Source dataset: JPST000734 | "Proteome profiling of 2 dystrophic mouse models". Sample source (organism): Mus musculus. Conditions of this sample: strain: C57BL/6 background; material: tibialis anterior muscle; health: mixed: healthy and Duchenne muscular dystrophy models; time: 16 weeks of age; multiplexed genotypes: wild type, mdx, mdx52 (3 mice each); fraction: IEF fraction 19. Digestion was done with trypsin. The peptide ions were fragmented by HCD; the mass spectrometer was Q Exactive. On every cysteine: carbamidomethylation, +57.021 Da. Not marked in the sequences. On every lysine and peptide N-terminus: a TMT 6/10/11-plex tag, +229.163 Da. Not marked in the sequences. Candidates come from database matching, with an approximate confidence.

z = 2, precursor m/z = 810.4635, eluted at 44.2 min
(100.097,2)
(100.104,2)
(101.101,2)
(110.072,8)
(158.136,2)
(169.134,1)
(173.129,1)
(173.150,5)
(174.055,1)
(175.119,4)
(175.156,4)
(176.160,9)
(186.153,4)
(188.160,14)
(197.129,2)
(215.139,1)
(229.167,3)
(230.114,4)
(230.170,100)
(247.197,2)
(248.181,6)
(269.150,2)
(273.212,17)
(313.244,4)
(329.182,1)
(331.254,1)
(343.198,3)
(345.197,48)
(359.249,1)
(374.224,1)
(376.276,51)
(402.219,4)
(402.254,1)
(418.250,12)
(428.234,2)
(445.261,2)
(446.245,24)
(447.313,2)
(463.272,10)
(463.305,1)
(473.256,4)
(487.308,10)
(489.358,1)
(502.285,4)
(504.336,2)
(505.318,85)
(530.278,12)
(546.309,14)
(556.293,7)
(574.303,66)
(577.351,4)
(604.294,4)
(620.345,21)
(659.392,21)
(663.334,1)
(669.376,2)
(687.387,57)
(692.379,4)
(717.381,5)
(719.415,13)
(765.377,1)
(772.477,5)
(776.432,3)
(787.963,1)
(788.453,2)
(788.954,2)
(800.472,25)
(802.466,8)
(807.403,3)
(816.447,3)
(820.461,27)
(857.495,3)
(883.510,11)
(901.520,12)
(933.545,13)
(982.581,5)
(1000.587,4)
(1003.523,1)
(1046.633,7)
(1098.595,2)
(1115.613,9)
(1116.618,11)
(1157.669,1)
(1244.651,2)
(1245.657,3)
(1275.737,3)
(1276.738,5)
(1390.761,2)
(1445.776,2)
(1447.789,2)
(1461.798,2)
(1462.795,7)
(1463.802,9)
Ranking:
1. DTQLITVDEK (secure, 99%)
Mods: only the fixed ones
Calculated mass: 1618.9183 Da
Bond coverage: 9 of 9
Protein's organism: Mus musculus
Measured neutral mass: 1618.912 Da
Matched peaks: 197.129 -> internal IT-H2O, 215.139 -> internal IT, 230.114 -> internal TQ, 230.170 -> cleaved tag, 343.198 -> internal TQL, 345.197 -> b1, 359.249 -> y1-NH3, 376.276 -> y1, 402.219 -> y5-NH3²⁺, 418.250 -> a2, 428.234 -> b2-H2O, 446.245 -> b2, 487.308 -> y2-H2O, 505.318 -> y2, 546.309 -> a3, 556.293 -> b3-H2O, 574.303 -> b3, 620.345 -> y3, 659.392 -> a4, 669.376 -> b4-H2O, 687.387 -> b4, 719.415 -> y4, 772.477 -> a5, 800.472 -> b5, 820.461 -> y5, 883.510 -> b6-H2O, 901.520 -> b6, 933.545 -> y6, 982.581 -> b7-H2O, 1000.587 -> b7, 1046.633 -> y7, 1098.595 -> b8-NH3, 1115.613 -> b8, 1116.618 -> b8 iso1, 1157.669 -> y8-NH3, 1244.651 -> b9, 1245.657 -> b9 iso1, 1275.737 -> y9, 1276.738 -> y9 iso1